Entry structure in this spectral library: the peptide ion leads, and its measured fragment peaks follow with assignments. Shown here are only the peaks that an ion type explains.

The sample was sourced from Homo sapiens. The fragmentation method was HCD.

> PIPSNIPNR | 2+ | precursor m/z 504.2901
moz: 157.098 | relInt: 33 | label: PS-CO internal
moz: 175.120 | relInt: 48 | label: y1
moz: 183.150 | relInt: 533 | label: a2
moz: 185.093 | relInt: 38 | label: PS internal
moz: 211.145 | relInt: 124 | label: b2
moz: 281.125 | relInt: 24 | label: PSN-H2O internal
moz: 299.137 | relInt: 70 | label: PSN internal
moz: 369.189 | relInt: 54 | label: y3-NH3
moz: 386.217 | relInt: 162 | label: y3
moz: 390.706 | relInt: 17 | label: y7-NH3^2
moz: 399.219 | relInt: 291 | label: y7^2
moz: 412.220 | relInt: 41 | label: IPSN internal
moz: 499.302 | relInt: 42 | label: y4
moz: 613.346 | relInt: 103 | label: y5
moz: 683.351 | relInt: 12 | label: y6-NH3
moz: 700.379 | relInt: 168 | label: y6
moz: 780.407 | relInt: 32 | label: y7-NH3
moz: 797.431 | relInt: 999 | label: y7
Confidence: firm, 99%

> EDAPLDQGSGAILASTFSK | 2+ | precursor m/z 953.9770
moz: 120.081 | relInt: 94 | label: Imm-F
moz: 129.103 | relInt: 150 | label: y1-H2O
moz: 130.087 | relInt: 73 | label: y1-NH3
moz: 147.113 | relInt: 96 | label: y1
moz: 169.098 | relInt: 30 | label: AP internal
moz: 183.150 | relInt: 488 | label: PL-CO internal
moz: 211.145 | relInt: 226 | label: PL internal
moz: 216.135 | relInt: 61 | label: y2-H2O
moz: 227.067 | relInt: 72 | label: b2-H2O
moz: 234.146 | relInt: 250 | label: y2
moz: 235.107 | relInt: 30 | label: FS internal
moz: 242.151 | relInt: 36 | label: GAI internal
moz: 244.092 | relInt: 51 | label: DQ internal
moz: 245.078 | relInt: 98 | label: b2
moz: 301.116 | relInt: 25 | label: DQG internal
moz: 326.172 | relInt: 999 | label: PLD internal
moz: 381.215 | relInt: 235 | label: y3
moz: 395.154 | relInt: 130 | label: b4-H2O
moz: 397.210 | relInt: 123 | label: DAPL internal
moz: 454.232 | relInt: 213 | label: PLDQ internal
moz: 482.263 | relInt: 234 | label: y4
moz: 508.239 | relInt: 73 | label: b5-H2O
moz: 511.253 | relInt: 39 | label: PLDQG internal
moz: 551.285 | relInt: 66 | label: y5-H2O
moz: 569.295 | relInt: 490 | label: y5
moz: 640.334 | relInt: 533 | label: y6
moz: 735.406 | relInt: 36 | label: y7-H2O
moz: 751.331 | relInt: 32 | label: b7-H2O
moz: 753.417 | relInt: 557 | label: y7
moz: 787.415 | relInt: 28 | label: y16-H2O^2
moz: 787.916 | relInt: 59 | label: y16-NH3^2
moz: 796.417 | relInt: 235 | label: y16^2
moz: 808.358 | relInt: 38 | label: b8-H2O
moz: 866.501 | relInt: 232 | label: y8
moz: 994.561 | relInt: 309 | label: y10
moz: 1081.590 | relInt: 215 | label: y11
moz: 1120.605 | relInt: 67 | label: y12-H2O
moz: 1138.614 | relInt: 568 | label: y12
moz: 1249.652 | relInt: 200 | label: y13-NH3
moz: 1364.686 | relInt: 29 | label: y14-NH3
moz: 1381.698 | relInt: 235 | label: y14
Confidence: firm, 99%

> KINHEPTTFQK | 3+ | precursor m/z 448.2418
moz: 110.072 | relInt: 433 | label: Imm-H
moz: 120.081 | relInt: 367 | label: Imm-F
moz: 129.103 | relInt: 583 | label: y1-H2O
moz: 130.087 | relInt: 177 | label: y1-NH3
moz: 147.113 | relInt: 210 | label: y1
moz: 171.113 | relInt: 90 | label: PT-CO internal
moz: 181.097 | relInt: 73 | label: PT-H2O internal
moz: 199.108 | relInt: 84 | label: PT internal
moz: 221.127 | relInt: 55 | label: TF-CO internal
moz: 224.114 | relInt: 58 | label: NH-CO internal
moz: 238.635 | relInt: 159 | label: b4-NH3^2
moz: 247.148 | relInt: 193 | label: b4^2
moz: 249.098 | relInt: 61 | label: HE-H2O internal
moz: 249.123 | relInt: 27 | label: TF internal
moz: 252.110 | relInt: 272 | label: NH internal
moz: 257.161 | relInt: 139 | label: y2-H2O
moz: 258.145 | relInt: 258 | label: y2-NH3
moz: 267.108 | relInt: 109 | label: HE internal
moz: 275.171 | relInt: 172 | label: y2
moz: 276.134 | relInt: 134 | label: FQ internal
moz: 282.145 | relInt: 128 | label: PTT-H2O internal
moz: 300.156 | relInt: 71 | label: PTT internal
moz: 303.156 | relInt: 288 | label: b5-NH3^2
moz: 311.669 | relInt: 237 | label: b5^2
moz: 339.203 | relInt: 124 | label: b3-NH3
moz: 351.682 | relInt: 29 | label: b6-NH3^2
moz: 360.196 | relInt: 27 | label: b6^2
moz: 361.198 | relInt: 403 | label: y6^2
moz: 365.193 | relInt: 98 | label: INH internal
moz: 381.152 | relInt: 189 | label: NHE internal
moz: 410.721 | relInt: 28 | label: b7^2
moz: 422.240 | relInt: 208 | label: y3
moz: 442.239 | relInt: 54 | label: precursor-H2O^3
moz: 442.568 | relInt: 94 | label: precursor-NH3^3
moz: 452.239 | relInt: 74 | label: b8-H2O^2
moz: 461.242 | relInt: 29 | label: b8^2
moz: 465.294 | relInt: 73 | label: a4
moz: 476.265 | relInt: 305 | label: b4-NH3
moz: 493.289 | relInt: 605 | label: b4
moz: 494.240 | relInt: 157 | label: INHE internal
moz: 523.289 | relInt: 315 | label: y4
moz: 525.768 | relInt: 24 | label: b9-H2O^2
moz: 542.754 | relInt: 42 | label: y9-NH3^2
moz: 551.271 | relInt: 72 | label: y9^2
moz: 575.284 | relInt: 82 | label: PTTFQ internal
moz: 594.334 | relInt: 60 | label: a5
moz: 598.808 | relInt: 47 | label: b10^2
moz: 599.296 | relInt: 59 | label: y10-NH3^2
moz: 605.303 | relInt: 172 | label: b5-NH3
moz: 607.813 | relInt: 76 | label: y10^2
moz: 622.332 | relInt: 240 | label: b5
moz: 624.336 | relInt: 367 | label: y5
moz: 703.381 | relInt: 90 | label: y6-H2O
moz: 704.365 | relInt: 108 | label: y6-NH3
moz: 721.388 | relInt: 999 | label: y6
moz: 832.425 | relInt: 25 | label: y7-H2O
moz: 850.432 | relInt: 77 | label: y7
moz: 921.477 | relInt: 45 | label: b8
moz: 1068.541 | relInt: 24 | label: b9
Confidence: firm, 99%